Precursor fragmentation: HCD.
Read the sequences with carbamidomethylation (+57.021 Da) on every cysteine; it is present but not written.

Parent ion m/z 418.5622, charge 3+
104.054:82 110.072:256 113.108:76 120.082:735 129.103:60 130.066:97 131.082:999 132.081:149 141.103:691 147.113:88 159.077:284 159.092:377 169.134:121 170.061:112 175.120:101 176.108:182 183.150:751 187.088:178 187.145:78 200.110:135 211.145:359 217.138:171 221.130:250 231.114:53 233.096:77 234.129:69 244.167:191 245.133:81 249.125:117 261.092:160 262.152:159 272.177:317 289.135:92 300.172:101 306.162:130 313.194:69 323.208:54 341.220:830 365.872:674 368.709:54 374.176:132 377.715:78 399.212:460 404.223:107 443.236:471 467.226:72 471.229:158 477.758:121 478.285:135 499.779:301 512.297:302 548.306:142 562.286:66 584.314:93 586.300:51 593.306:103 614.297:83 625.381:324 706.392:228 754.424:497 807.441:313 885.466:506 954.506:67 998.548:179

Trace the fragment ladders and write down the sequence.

The uncharged mass of the precursor at m/z 418.5622 (3+) is 1252.665 Da.

Series: y; read from: C-terminus; start: water plus a proton (19.018):
y1 175.120: +156.102 = R
y2 262.152: +87.032 = S
y3 399.212: +137.060 = H
y4 512.297: +113.085 = L/I
y5 625.381: +113.084 = L/I
y6 754.424: +129.043 = E
y7 885.466: +131.042 = M
y8 998.548: +113.082 = L/I
Last y -> MH+ (whole peptide): 255.12 = an unassigned stretch

What the steps support is {255.12}LMELLHSR; they leave the rest open. L is written for L/I.

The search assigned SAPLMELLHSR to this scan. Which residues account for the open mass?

255.12 = SAP (calculated 255.122)
The whole peptide comes to 1252.660 Da, against 1252.665 measured.

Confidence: 0.99
Assignments: 104.054 imm M | 110.072 imm H | 131.082 a(2) | 159.077 b(2) | 175.120 y(1) | 200.110 y(3)(2+) | 262.152 y(2) | 313.194 y(5)(2+) | 365.872 y(9)(3+) | 368.709 y(6)-H2O(2+) | 374.176 int LME | 377.715 y(6)(2+) | 399.212 y(3) | 443.236 y(7)(2+) | 471.229 int PLME | 499.779 y(8)(2+) | 512.297 y(4) | 548.306 y(9)(2+) | 584.314 int PLMEL | 625.381 y(5) | 754.424 y(6) | 885.466 y(7) | 998.548 y(8)